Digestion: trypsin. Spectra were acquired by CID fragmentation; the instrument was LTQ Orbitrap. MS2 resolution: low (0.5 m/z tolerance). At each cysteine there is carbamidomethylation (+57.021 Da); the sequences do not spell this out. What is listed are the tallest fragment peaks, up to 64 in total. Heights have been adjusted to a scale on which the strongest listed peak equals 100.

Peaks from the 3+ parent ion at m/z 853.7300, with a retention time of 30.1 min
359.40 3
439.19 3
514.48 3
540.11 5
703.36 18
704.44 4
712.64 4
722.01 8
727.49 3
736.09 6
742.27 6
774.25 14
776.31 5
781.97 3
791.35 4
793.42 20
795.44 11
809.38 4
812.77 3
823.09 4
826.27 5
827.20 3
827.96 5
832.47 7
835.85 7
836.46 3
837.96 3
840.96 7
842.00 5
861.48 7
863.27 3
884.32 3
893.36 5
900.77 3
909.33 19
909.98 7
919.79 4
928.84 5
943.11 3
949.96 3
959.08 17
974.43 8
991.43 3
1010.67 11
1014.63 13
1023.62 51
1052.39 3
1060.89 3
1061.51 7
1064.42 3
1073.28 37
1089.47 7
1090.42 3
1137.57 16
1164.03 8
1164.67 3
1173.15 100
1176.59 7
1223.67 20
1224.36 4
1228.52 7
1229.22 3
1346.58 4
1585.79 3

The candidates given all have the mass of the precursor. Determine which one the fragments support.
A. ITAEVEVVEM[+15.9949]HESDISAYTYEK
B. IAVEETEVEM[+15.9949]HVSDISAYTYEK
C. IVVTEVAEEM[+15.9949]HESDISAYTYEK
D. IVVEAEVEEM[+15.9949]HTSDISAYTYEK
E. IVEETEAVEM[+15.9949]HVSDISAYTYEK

ITAEVEVVEM[+15.9949]HESDISAYTYEK, choice A.

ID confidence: near certain
Marked peaks: 439.19 = y3, 540.11 = y4, 703.36 = y5, 774.25 = y6, 861.48 = y7, 974.43 = y8, 1089.47 = y9, 1176.59 = y10, 722.01 = y12^2, 795.44 = y13^2, 909.33 = y15^2, 959.08 = y16^2, 1023.62 = y17^2, 1073.28 = y18^2, 1137.57 = y19^2, 1173.15 = y20^2, 1223.67 = y21^2, 742.27 = b7, 736.09 = b13^2, 1585.79 = b14, 793.42 = b14^2, 893.36 = b16^2, 928.84 = b17^2, 1010.67 = b18^2, 1060.89 = b19^2, 1014.63 = y17-H2O^2, 1164.03 = y20-H2O^2, 704.44 = y5 iso1, 1090.42 = y9 iso1